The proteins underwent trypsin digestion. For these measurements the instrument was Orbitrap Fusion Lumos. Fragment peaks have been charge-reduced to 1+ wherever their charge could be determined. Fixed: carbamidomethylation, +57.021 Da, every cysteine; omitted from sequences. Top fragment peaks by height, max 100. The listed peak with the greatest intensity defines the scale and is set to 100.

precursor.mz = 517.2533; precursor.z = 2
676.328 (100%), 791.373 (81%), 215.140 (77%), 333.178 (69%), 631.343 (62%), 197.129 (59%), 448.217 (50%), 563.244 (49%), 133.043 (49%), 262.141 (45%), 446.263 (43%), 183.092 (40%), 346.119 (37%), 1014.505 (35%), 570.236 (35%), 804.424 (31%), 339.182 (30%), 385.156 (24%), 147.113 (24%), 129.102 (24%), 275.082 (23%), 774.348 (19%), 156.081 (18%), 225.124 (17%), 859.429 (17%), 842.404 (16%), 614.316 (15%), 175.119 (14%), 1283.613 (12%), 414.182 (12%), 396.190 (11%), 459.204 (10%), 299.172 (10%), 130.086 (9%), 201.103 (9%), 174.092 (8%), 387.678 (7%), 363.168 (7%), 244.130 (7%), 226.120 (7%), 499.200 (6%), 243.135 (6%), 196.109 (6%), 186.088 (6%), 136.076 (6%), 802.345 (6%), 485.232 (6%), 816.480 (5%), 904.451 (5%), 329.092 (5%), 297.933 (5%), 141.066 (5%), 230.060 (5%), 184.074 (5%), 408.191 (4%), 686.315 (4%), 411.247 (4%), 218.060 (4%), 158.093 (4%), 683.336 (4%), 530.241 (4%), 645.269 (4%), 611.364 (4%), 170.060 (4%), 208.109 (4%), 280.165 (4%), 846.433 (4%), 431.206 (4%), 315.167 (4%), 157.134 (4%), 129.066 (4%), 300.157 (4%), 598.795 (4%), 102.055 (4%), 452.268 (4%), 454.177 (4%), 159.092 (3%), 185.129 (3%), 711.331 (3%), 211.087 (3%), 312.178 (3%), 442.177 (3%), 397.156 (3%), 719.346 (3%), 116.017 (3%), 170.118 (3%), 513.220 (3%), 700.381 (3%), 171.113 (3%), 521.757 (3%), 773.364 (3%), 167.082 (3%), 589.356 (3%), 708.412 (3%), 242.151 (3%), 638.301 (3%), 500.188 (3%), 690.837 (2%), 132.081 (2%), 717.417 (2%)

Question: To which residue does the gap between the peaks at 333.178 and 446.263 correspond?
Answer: Observed difference: 113.085. Matching residue: leucine or isoleucine (L/I). Residue mass: 113.084.

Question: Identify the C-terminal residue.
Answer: It is lysine (K).

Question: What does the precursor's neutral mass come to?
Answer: 1032.492 Da, calculated as (m/z − 1.00728) × 2.

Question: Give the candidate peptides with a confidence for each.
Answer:
  ELCNALADK (99%)

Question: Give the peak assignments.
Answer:
791.373	y7
215.140	a2
333.178	y3
631.343	y6
133.043	imm(C(cam))
262.141	y2
446.263	y4
346.119	internal CNA
570.236	b5-H2O
385.156	b3-H2O
147.113	y1
129.102	y1-H2O
774.348	y7-NH3
225.124	b2-H2O
614.316	y6-NH3
396.190	y7++
459.204	internal LCNA
299.172	internal NAL
130.086	y1-NH3
387.678	y7-NH3++
244.130	y2-H2O
499.200	b4-H2O
243.135	b2
904.451	y8
315.167	y3-H2O
300.157	internal LAD
102.055	a1
773.364	y7-H2O

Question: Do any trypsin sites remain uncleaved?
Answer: Missed sites: 0.

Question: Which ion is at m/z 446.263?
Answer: What appears at m/z 446.263 is y4, namely the last 4 residues (LADK), charge 1+.